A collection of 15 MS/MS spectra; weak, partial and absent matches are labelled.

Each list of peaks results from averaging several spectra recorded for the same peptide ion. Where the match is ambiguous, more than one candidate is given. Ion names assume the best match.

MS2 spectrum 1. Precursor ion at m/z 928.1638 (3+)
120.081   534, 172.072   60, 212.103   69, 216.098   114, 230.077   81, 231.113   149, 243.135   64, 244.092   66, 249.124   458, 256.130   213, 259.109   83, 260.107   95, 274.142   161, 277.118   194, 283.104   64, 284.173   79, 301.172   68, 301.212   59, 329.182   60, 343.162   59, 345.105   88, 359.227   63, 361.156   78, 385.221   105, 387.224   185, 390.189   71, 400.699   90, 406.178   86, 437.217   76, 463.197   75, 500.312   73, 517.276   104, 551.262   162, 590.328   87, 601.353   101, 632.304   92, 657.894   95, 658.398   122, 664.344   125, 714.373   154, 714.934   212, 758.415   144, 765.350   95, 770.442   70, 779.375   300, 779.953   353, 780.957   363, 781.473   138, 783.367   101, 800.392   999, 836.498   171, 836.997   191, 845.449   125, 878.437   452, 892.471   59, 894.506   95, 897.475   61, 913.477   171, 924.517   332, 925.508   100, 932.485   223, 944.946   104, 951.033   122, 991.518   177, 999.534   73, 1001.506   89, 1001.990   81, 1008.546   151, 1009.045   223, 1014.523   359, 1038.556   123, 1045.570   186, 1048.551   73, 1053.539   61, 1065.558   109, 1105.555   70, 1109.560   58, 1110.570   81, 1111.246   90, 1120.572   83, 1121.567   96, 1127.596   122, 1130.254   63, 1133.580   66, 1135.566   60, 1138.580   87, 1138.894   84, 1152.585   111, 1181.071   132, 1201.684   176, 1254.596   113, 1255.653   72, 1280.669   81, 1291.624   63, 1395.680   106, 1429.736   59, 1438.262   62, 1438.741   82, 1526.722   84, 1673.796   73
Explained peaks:
800.39 → y7
1014.52 → y9
256.13 → b3-H2O
387.22 → b4
913.48 → y8
274.14 → b3
1127.60 → y10
385.22 → y3-H2O
517.28 → y4
783.37 → y7-NH3
632.30 → y5
400.70 → y7 2+
1110.57 → y10-NH3
361.16 → int(TMQ)
500.31 → b5
1255.65 → y11
770.44 → b8
1133.58 → y21-NH3 2+
359.23 → a4
343.16 → y6-H2O 2+
Candidates: {"SSVILGNVGNQLLTMQITLPADNQQK": "90%"}
Chemical formula: C119H204N34O40S; Order not fixed by the main ion series: S1-V3, G6-V8, G9-M15, P20-A21, N23-K26

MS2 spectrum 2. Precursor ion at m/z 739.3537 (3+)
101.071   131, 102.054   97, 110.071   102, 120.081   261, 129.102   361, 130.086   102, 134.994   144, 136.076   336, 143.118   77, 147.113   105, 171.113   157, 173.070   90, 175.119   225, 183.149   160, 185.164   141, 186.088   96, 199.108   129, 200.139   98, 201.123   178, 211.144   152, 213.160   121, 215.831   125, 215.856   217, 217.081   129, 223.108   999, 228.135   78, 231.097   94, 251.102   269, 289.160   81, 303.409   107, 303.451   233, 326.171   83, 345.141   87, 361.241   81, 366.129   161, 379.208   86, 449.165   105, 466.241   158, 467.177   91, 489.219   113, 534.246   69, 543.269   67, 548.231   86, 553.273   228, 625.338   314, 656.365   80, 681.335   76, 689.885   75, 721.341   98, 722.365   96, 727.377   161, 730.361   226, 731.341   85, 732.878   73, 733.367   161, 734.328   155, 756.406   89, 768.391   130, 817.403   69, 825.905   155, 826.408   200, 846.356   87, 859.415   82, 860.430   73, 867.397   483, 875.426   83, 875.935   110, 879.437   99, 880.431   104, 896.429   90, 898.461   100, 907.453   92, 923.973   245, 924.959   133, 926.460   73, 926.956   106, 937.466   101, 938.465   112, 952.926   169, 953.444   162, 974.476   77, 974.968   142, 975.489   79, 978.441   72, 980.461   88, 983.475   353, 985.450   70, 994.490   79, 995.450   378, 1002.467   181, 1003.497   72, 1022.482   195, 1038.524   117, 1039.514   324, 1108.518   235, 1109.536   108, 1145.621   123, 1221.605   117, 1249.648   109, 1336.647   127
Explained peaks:
223.11 → a2
867.40 → y8
995.45 → b9
983.48 → y18 2+
136.08 → immonium Y
251.10 → b2
120.08 → immonium F
1108.52 → b10
553.27 → y5
175.12 → y1
826.41 → y15 2+ isotope
201.12 → int(TV)
366.13 → b3
466.24 → y4
825.91 → y15 2+
974.97 → y18-NH3 2+
101.07 → immonium Q
217.08 → int(DT)
1336.65 → y12
1221.61 → b11
489.22 → b9-H2O 2+
875.94 → y16 2+ isotope
1109.54 → b10 isotope
449.17 → b4-H2O
200.14 → int(AK)
721.34 → y7-NH3
102.05 → immonium E
186.09 → int(GQ)
467.18 → b4
548.23 → b5-H2O
379.21 → y3
731.34 → b13-NH3 2+
875.43 → y16 2+
974.48 → y18-H2O 2+
681.34 → y6
732.88 → y13 2+
817.40 → y15-NH3 2+
Candidates: {"SYDTVDAKDLLQEGQSSGFR": "99%"}
Chemical formula: C94H146N26O36; Order not fixed by the main ion series: S1-Y2, D6-A7, E13-G14, G18-F19

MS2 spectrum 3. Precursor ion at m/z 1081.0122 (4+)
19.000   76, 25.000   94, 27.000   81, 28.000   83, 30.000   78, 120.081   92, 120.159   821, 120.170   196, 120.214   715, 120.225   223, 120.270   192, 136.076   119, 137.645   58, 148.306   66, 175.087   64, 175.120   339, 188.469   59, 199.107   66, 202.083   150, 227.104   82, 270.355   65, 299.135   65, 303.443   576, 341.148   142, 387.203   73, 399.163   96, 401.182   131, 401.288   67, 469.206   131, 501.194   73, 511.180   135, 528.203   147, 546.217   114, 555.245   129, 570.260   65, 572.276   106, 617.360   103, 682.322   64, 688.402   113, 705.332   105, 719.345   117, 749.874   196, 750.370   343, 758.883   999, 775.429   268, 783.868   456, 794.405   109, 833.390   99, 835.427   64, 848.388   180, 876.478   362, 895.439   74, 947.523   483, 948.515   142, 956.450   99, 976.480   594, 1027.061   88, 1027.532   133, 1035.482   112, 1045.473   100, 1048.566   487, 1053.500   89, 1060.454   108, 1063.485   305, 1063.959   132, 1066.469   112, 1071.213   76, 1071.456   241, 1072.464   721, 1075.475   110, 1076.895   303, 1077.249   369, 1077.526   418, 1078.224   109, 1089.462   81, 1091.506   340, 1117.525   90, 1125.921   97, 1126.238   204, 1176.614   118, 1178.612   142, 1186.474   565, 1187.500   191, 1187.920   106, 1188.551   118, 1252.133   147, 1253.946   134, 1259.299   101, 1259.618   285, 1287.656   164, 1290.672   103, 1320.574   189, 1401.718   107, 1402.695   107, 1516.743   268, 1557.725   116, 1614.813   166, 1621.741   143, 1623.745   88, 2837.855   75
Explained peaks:
758.88 → y14 2+
1048.57 → y10
947.52 → y9
876.48 → y8
750.37 → y14-NH3 2+
175.12 → y1
775.43 → y7
1516.74 → y14
749.87 → y14-H2O 2+
341.15 → int(PEN)
948.52 → y9 isotope
469.21 → int(PENQ)
1176.61 → y11
1557.73 → y29 2+
688.40 → y6
1066.47 → b20 2+
794.41 → y15 2+
1401.72 → y13-H2O
1402.70 → y13-NH3
617.36 → y5
1290.67 → y12
120.08 → immonium F
1623.75 → b16-H2O
401.29 → y3
570.26 → int(PENQT)
Candidates: {"TM[Oxidation]TVTATGNARSSFEAPM[Oxidation]M[Oxidation]VSVIDTSAPENQTATSATDLLR": "90%"}
Chemical formula: C177H294N50O69S3; Order not fixed by the main ion series: T1-S12, S13-V20, S21-S26, P28-E29, T37-D38

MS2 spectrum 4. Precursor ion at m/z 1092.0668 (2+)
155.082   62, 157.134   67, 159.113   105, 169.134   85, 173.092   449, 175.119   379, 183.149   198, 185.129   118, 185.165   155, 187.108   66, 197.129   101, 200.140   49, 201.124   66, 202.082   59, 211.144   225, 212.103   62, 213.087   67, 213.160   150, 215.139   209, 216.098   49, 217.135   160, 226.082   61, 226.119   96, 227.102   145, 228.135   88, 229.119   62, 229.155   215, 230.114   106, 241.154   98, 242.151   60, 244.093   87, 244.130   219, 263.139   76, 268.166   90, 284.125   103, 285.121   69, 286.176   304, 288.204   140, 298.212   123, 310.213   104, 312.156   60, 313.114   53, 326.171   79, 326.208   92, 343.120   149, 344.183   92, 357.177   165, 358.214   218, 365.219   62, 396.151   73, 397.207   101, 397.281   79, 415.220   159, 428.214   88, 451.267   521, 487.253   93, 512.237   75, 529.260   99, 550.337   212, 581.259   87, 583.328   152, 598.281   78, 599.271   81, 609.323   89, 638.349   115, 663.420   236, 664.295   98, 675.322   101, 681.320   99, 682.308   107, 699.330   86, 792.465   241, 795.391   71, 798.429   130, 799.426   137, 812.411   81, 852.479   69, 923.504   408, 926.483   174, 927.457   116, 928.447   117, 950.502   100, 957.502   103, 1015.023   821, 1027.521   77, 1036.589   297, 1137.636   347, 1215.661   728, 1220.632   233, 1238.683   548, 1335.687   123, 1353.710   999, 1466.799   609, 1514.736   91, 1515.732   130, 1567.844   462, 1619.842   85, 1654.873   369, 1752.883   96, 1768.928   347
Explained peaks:
1353.71 → y11
1466.80 → y12
1238.68 → y10
451.27 → y3
1567.84 → y13
173.09 → b2
923.50 → y7
175.12 → y1
1654.87 → y14
1768.93 → y15
1137.64 → y9
286.18 → b3
1036.59 → y8
792.47 → y6
663.42 → y5
550.34 → y4
215.14 → int(TL)
357.18 → int(LEN)
415.22 → b4
185.17 → int(LV-CO)
213.16 → int(LV)
288.20 → y2
185.13 → int(AL)
397.21 → b4-H2O
197.13 → int(TL-H2O)
529.26 → b5
487.25 → int(LMEL)
268.17 → b3-H2O
428.21 → int(ALEN)
244.09 → int(EN)
699.33 → b7-H2O
812.41 → b8-H2O
599.27 → b6-NH3
598.28 → b6-H2O
263.14 → int(VY)
512.24 → b5-NH3
157.13 → int(AL-CO)
201.12 → int(LD-CO)
155.08 → b2-H2O
229.12 → int(LD)
226.08 → int(EN-H2O)
202.08 → int(NS)
216.10 → int(EN-CO)
Candidates: {"TALENSTLDTTLMELVYLR": "99%"}
Chemical formula: C95H159N23O33S; Order not fixed by the main ion series: T1-A2

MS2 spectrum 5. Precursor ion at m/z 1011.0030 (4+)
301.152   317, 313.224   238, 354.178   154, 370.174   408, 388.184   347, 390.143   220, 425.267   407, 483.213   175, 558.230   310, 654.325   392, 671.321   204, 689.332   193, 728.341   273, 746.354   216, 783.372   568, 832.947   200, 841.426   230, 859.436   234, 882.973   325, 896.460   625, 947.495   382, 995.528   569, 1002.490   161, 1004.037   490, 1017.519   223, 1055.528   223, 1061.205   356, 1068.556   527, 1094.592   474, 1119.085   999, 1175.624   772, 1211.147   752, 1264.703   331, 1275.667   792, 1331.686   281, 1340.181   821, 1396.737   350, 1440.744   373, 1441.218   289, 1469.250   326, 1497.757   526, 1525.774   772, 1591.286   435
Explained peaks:
1119.09 → y20 2+
1340.18 → y24 2+
1275.67 → y23 2+
1175.62 → y21 2+
1525.77 → y29 2+
1211.15 → y22 2+
896.46 → y7
995.53 → y8
783.37 → y6
1068.56 → y19 2+
1004.04 → y18 2+
1094.59 → y9
1591.29 → y30 2+
425.27 → y3
654.33 → y5
947.50 → y17 2+
1061.21 → y30 3+
1396.74 → y25 2+
1264.70 → y11
882.97 → y16 2+
1017.52 → y29 3+
Candidates: {"SVN[Deamidated]SMGLGIMGGGSLEEALTELETGRADAVVVLENDLHR": "99%"}
Chemical formula: C169H282N48O62S2; Source protein: NADH-quinone oxidoreductase subunit G (nuoG, P33602); Organism: Escherichia coli; Order not fixed by the main ion series: S1-I9, G11-S14, T24-D28, A29-V30, N35-D36, L37-R39

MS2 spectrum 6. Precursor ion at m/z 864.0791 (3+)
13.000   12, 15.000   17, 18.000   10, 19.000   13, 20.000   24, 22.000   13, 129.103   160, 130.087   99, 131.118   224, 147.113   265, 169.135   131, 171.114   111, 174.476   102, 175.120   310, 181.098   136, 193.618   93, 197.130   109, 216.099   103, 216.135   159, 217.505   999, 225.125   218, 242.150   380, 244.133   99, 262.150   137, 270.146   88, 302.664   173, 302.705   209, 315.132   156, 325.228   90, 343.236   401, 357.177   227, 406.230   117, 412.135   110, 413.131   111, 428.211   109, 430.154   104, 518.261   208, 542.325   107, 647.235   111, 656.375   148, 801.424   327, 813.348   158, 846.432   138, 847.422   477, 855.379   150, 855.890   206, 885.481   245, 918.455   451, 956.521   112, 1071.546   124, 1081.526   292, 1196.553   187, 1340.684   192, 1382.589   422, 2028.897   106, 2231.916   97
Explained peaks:
343.24 → y3
242.15 → int(VAA)
147.11 → y1
885.48 → y10
1340.68 → y15
129.10 → y1-H2O
315.13 → b4-H2O
656.38 → y7
1071.55 → y12
956.52 → y11
430.15 → b5-H2O
244.13 → int(SGV)
130.09 → y1-NH3
325.23 → y3-H2O
270.15 → int(PTA)
Candidates: {"STSGDQSGVAASTTPTADAGTANAGAPVK": "90%"}
Chemical formula: C104H172N32O45; Order not fixed by the main ion series: S1-T14, P15-A17, G20-A22, N23-A26, P27-V28

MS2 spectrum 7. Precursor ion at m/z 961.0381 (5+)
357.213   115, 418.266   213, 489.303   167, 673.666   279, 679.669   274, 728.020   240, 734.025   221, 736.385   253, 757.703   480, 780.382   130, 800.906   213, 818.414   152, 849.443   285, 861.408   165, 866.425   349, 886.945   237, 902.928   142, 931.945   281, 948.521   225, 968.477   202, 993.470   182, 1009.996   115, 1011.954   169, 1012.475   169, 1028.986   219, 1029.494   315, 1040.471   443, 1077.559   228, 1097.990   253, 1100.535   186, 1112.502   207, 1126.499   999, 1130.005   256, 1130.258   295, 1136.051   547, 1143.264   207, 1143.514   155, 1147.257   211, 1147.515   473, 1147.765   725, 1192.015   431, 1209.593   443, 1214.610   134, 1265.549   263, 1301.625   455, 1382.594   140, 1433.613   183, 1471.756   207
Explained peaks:
1126.50 → y21 2+
1040.47 → y19 2+
1192.02 → y22 2+
866.43 → y16 2+
849.44 → y8
931.95 → y17 2+
1265.55 → y23 2+
736.39 → y14 2+
1097.99 → y20 2+
1077.56 → y10
948.52 → y9
418.27 → y4
800.91 → y15 2+
1471.76 → y14
1011.95 → y18 2+
489.30 → y5
1382.59 → y25 2+
1214.61 → y11
357.21 → b4
Candidates: {"TLAAQFN[Deamidated]RPGHDIVDHYTYAFMGDGC[Carbamidomethyl]MMEGISHEVC[Carbamidomethyl]SLAGTLK": "90%"}
Chemical formula: C207H314N56O66S5; Source protein: Transketolase 1 (tktA, P27302); Organism: Escherichia coli; Order not fixed by the main ion series: T1-A4, Q5-T18, Y19-A20, G30-S32, C36-L38, G40-K43

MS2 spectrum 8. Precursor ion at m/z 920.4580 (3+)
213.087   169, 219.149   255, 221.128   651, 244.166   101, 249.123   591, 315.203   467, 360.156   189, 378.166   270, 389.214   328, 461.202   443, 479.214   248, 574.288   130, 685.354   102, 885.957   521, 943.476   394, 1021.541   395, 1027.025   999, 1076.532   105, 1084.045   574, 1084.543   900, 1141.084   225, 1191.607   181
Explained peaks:
1084.54 → y21 2+
221.13 → a2
249.12 → b2
885.96 → y17 2+
461.20 → b4-H2O
943.48 → y18 2+
389.21 → y3
378.17 → b3
479.21 → b4
1141.08 → y22 2+
360.16 → b3-H2O
1191.61 → y23 2+
574.29 → b5-H2O
685.35 → y13-H2O 2+
Candidates: {"TFETINPAN[Deamidated]GNVLATVQAAGREDVDR": "65%", "TFETIN[Deamidated]PANGNVLATVQAAGREDVDR": "25%"}
Too few site-determining ions to place the modification firmly.
Source protein: Betaine aldehyde dehydrogenase (betB, P17445); Organism: Escherichia coli

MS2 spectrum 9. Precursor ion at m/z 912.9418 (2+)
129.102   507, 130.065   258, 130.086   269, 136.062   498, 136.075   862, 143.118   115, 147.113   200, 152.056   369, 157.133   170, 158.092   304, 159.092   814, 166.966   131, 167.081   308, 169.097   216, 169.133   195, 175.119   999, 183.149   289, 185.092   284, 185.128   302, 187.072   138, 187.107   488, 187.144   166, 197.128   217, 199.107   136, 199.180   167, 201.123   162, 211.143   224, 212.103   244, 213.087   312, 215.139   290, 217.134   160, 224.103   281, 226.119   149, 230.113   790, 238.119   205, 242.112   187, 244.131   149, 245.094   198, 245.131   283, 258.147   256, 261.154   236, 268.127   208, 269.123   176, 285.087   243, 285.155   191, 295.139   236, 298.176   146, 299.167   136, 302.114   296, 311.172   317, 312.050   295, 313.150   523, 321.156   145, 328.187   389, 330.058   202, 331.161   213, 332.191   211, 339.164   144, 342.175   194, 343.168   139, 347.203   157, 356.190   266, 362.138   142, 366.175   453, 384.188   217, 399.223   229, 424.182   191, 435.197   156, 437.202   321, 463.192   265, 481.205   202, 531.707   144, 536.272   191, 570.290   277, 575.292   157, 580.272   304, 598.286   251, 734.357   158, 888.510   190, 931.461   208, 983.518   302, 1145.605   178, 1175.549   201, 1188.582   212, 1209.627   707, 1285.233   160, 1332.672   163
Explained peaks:
136.08 → immonium Y
159.09 → immonium W
230.11 → b2
313.15 → b3-H2O
129.10 → y1-H2O
213.09 → b2-NH3
130.09 → y1-NH3
212.10 → b2-H2O
261.15 → y2
331.16 → b3
332.19 → y3
931.46 → y9
147.11 → y1
575.29 → y5
244.13 → y2-NH3
Candidates: {"TQTYN[Deamidated]ATLAGDLGWANK": "99%"}
Chemical formula: C80H121N21O28; Order not fixed by the main ion series: T1-Q2, Y4-L8, A9-L12, G13-W14

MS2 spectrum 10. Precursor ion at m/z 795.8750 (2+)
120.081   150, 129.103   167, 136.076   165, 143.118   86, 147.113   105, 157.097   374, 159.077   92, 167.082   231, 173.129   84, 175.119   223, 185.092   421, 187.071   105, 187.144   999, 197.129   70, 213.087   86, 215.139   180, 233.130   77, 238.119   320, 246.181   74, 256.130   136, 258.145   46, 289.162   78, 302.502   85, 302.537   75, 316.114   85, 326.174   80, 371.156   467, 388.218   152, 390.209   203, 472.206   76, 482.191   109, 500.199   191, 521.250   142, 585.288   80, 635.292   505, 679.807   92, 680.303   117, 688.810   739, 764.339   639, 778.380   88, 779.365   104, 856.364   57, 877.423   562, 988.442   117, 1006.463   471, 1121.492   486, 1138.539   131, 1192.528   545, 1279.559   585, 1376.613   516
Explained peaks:
187.14 → a2
688.81 → y12 2+
764.34 → y6
1279.56 → y11
877.42 → y7
1192.53 → y10
1376.61 → y12
635.29 → y5
1121.49 → y9
1006.46 → y8
371.16 → int(PSAD)
185.09 → int(PS)
157.10 → int(PS-CO)
238.12 → int(PSA-H2O)
167.08 → int(PS-H2O)
175.12 → y1
390.21 → y3
500.20 → int(PSADE)
215.14 → b2
521.25 → y4
256.13 → int(PSA)
680.30 → y12-NH3 2+
187.07 → int(AD)
159.08 → int(SA)
679.81 → y12-H2O 2+
316.11 → int(ADE)
585.29 → b6
289.16 → y2
197.13 → b2-H2O
Candidates: {"TLPSADELENMTNR": "99%"}
Chemical formula: C64H107N19O26S; Source protein: Mechanosensitive channel MscK (mscK, P77338); Organism: Escherichia coli; Order not fixed by the main ion series: T1-L2

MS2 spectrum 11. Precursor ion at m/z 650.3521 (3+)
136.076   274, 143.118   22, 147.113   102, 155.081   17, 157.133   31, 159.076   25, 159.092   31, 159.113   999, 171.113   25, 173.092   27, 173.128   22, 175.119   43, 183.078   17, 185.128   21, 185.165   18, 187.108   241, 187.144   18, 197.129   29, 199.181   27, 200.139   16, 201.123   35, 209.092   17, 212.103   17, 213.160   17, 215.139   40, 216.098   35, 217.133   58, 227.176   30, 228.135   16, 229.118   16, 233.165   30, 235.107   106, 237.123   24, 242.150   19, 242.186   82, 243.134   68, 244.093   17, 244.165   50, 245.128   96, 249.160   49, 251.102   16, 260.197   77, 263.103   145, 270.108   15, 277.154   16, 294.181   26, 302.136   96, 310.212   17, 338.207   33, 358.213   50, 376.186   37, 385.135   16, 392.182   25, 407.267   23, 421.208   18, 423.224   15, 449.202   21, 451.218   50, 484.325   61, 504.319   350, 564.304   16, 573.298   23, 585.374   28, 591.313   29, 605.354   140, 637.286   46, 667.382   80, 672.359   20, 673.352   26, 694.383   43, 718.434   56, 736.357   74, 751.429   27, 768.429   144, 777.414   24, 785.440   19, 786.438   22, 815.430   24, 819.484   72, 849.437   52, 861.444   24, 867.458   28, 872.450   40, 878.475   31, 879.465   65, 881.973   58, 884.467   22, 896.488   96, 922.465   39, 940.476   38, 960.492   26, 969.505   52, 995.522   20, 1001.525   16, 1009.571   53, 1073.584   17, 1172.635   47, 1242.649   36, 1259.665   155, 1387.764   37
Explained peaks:
159.11 → a2
504.32 → y4
136.08 → immonium Y
187.11 → b2
1259.67 → y10
263.10 → int(DF)
768.43 → y6
235.11 → int(DF-CO)
147.11 → y1
245.13 → int(PF)
302.14 → b3
896.49 → y7
242.19 → y2-H2O
667.38 → y5
260.20 → y2
879.47 → y7-NH3
217.13 → int(PF-CO)
881.97 → y14 2+
1009.57 → y8
358.21 → int(PFI)
249.16 → int(YL-CO)
1172.64 → y9
694.38 → y11 2+
922.47 → b8-H2O
940.48 → b8
1387.76 → y11
376.19 → int(DFL)
1242.65 → y10-NH3
878.48 → y7-H2O
591.31 → b10 2+
673.35 → b6-NH3
777.41 → b7
407.27 → y3
449.20 → b4
242.15 → int(LQ)
421.21 → a4
251.10 → int(SY)
277.15 → int(YL)
Candidates: {"SVDFLKSYLQTYPFIK": "99%"}
Chemical formula: C95H141N19O25; Source protein: NH(3)-dependent NAD(+) synthetase (nadE, P18843); Organism: Escherichia coli; Order not fixed by the main ion series: S1-V2

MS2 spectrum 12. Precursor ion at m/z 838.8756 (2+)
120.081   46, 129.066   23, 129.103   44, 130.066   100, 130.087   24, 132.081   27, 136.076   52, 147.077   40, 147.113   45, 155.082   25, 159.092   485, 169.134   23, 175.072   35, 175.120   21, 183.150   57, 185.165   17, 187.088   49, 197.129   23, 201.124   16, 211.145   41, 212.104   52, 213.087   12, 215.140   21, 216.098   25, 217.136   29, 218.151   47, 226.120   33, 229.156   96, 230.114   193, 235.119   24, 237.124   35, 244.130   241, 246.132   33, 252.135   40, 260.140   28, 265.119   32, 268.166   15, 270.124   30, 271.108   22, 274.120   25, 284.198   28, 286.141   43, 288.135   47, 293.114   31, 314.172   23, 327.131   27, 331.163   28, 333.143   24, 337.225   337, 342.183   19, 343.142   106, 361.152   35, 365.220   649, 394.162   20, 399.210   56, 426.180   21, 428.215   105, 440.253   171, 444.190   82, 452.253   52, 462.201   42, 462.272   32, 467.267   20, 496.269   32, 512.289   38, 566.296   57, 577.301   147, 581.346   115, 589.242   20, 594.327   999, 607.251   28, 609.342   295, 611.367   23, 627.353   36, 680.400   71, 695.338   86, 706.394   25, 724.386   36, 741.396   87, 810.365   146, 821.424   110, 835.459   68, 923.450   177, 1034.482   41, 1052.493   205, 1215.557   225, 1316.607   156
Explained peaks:
365.22 → y3
159.09 → immonium W
1215.56 → y10
1052.49 → y9
923.45 → y8
1316.61 → y11
810.37 → y7
343.14 → b3-H2O
695.34 → y6
444.19 → b4-H2O
566.30 → y5
136.08 → immonium Y
452.25 → y4
218.15 → y2
120.08 → immonium F
147.11 → y1
129.10 → y1-H2O
462.20 → b4
1034.48 → y9-H2O
147.08 → a2
175.07 → b2
361.15 → b3
607.25 → b5-H2O
130.09 → y1-NH3
394.16 → int(TYE)
201.12 → y2-NH3
Candidates: {"SSWTYELDENSFAK": "99%"}
Chemical formula: C75H105N17O27; Order not fixed by the main ion series: none

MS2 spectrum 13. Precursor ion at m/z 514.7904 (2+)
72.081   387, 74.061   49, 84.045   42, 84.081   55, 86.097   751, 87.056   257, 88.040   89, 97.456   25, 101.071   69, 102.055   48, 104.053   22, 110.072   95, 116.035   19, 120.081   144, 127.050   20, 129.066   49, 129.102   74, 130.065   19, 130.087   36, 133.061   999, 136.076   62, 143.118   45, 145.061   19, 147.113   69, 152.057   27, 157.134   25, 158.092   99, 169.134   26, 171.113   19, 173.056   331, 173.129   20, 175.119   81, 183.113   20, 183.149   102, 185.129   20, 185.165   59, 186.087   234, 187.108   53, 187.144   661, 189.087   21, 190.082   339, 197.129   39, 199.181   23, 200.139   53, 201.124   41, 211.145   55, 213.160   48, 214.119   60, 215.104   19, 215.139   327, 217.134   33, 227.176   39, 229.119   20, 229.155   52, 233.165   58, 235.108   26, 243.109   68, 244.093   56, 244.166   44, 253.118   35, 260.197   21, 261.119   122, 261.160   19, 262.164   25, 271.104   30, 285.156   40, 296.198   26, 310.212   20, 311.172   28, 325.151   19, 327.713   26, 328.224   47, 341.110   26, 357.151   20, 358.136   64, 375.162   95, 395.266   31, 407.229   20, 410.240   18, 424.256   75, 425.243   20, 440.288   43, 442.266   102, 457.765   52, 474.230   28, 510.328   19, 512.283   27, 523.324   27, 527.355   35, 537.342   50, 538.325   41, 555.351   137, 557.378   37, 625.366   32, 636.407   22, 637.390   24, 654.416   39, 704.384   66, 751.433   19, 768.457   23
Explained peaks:
133.06 → y1
86.10 → immonium L/I
187.14 → a2
72.08 → immonium V
190.08 → y2
173.06 → y2-NH3
215.14 → b2
87.06 → immonium N
186.09 → int(NA)
555.35 → b5
261.12 → y3
442.27 → b4
158.09 → int(NA-CO)
375.16 → y4
424.26 → b4-H2O
101.07 → int(AG-CO)
243.11 → y3-H2O
358.14 → y4-NH3
214.12 → int(VN)
185.17 → int(LV-CO)
244.09 → y3-NH3
537.34 → b5-H2O
74.06 → a1
129.07 → int(AG)
213.16 → int(LV)
328.22 → b3
440.29 → int(LNLV)
538.33 → b5-NH3
285.16 → int(VNA)
227.18 → int(IL)
197.13 → b2-H2O
654.42 → b6
527.36 → a5
474.23 → y5
637.39 → b6-NH3
768.46 → b7
199.18 → int(IL-CO)
636.41 → b6-H2O
425.24 → b4-NH3
310.21 → b3-H2O
357.15 → y4-H2O
751.43 → b7-NH3
116.04 → y1-NH3
Candidates: {"TILNLVNAGN": "99%"}
Chemical formula: C44H77N13O15; Source protein: Antigen 43 (flu, P39180); Organism: Escherichia coli; Order not fixed by the main ion series: T1-I2

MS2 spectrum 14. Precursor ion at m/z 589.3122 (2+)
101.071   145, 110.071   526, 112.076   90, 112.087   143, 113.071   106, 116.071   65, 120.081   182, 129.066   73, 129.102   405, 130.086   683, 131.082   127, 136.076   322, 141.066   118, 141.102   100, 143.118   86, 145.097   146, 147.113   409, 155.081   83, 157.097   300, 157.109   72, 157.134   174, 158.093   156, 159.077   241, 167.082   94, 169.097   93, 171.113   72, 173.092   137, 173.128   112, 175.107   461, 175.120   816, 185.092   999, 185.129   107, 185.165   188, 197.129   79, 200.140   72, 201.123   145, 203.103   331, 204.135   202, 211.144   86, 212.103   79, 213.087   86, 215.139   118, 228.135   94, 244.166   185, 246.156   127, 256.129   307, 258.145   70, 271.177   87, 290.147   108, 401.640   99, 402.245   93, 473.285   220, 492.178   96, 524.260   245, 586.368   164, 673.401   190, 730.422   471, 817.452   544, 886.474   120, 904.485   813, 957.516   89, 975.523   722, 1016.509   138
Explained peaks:
185.09 → b2-H2O
175.12 → y1
904.49 → y9
975.52 → y10
817.45 → y8
730.42 → y7
175.11 → a2
203.10 → b2
256.13 → b3-H2O
159.08 → int(AS)
473.29 → y4
673.40 → y6
157.13 → int(LA-CO)
586.37 → y5
158.09 → y1-NH3
145.10 → int(TA-CO)
201.12 → int(SL)
112.09 → immonium R-NH3
173.09 → int(TA)
131.08 → int(AS-CO)
886.47 → y9-H2O
141.07 → int(AS-H2O)
173.13 → int(SL-CO)
185.13 → int(LA)
228.14 → int(NI)
402.25 → y3
957.52 → y10-H2O
271.18 → y2-NH3
155.08 → int(TA-H2O)
200.14 → int(NI-CO)
157.11 → y1-H2O
258.15 → int(GSL)
Candidates: {"TTASSGSLANIR": "99%"}
Chemical formula: C47H84N16O19; Source protein: sn-glycerol-3-phosphate-binding periplasmic protein UgpB (ugpB, P0AG80); Organism: Escherichia coli; Order not fixed by the main ion series: N10-I11

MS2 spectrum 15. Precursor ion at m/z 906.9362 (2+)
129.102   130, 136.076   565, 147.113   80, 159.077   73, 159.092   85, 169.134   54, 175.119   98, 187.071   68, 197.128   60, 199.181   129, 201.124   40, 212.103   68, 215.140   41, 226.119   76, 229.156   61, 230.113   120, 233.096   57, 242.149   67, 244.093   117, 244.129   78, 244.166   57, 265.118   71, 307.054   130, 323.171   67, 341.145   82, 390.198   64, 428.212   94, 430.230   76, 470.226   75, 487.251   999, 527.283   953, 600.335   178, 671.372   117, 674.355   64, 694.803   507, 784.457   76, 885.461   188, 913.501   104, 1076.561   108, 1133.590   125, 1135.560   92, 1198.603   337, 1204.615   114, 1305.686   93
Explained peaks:
487.25 → y4
136.08 → immonium Y
600.34 → y5
129.10 → y1-H2O
1133.59 → y10
671.37 → y6
1204.62 → y11
1076.56 → y9
913.50 → y8
341.15 → int(PNE)
147.11 → y1
784.46 → y7
470.23 → y4-NH3
159.08 → b2
390.20 → y3
Candidates: {"TGYTGEAGYEIALPNEK": "99%"}
Chemical formula: C80H121N19O29; Source protein: Aminomethyltransferase (gcvT, P27248); Organism: Escherichia coli; Order not fixed by the main ion series: T1-G2, Y3-E6, N15-E16

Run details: Organism of origin: Escherichia coli. The data were collected using HCD fragmentation.